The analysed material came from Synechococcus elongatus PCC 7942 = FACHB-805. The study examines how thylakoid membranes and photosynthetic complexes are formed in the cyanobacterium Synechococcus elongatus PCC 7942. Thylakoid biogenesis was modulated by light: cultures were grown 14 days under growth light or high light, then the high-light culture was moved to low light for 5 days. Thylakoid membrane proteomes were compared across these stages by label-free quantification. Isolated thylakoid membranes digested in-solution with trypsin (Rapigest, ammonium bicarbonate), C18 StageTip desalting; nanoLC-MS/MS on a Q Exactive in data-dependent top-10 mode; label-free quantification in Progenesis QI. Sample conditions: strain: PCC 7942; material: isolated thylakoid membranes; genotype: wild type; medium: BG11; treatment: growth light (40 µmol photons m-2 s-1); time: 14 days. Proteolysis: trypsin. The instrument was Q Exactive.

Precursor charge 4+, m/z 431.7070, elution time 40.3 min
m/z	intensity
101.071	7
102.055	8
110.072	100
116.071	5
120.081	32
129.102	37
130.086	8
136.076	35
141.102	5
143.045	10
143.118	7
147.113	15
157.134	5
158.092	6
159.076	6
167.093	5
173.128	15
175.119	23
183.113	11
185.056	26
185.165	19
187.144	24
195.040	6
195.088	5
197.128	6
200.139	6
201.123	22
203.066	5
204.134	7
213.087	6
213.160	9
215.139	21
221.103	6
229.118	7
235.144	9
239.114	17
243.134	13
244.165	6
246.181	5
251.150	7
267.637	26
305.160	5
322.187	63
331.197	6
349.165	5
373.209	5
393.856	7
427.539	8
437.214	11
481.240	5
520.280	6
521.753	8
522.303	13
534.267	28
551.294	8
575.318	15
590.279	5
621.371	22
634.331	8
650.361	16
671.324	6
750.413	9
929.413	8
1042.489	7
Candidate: DNTITHLEEHPDFR
ID confidence: 99%
Modified residues: none
Calculated mass: 1722.7962 Da
Mass error: +1.6 ppm
Intensity explained: 41%
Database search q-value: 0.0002
Protein match: Protein RecA (recA, Q31RD9)
Location: 308-321
Species: Synechococcus elongatus
Peaks accounted for:
110.072  H immonium
322.187  y2
120.081  F immonium
534.267  y4
267.637  y4^2
175.119  y1
437.214  y3
427.539  y10^3
521.753  y8^2
102.055  E immonium
929.413  y7
393.856  y9^3
1042.489  y8
671.324  y5
158.092  y1-17
305.160  y2-17
481.240  THLE internal
590.279  y9^2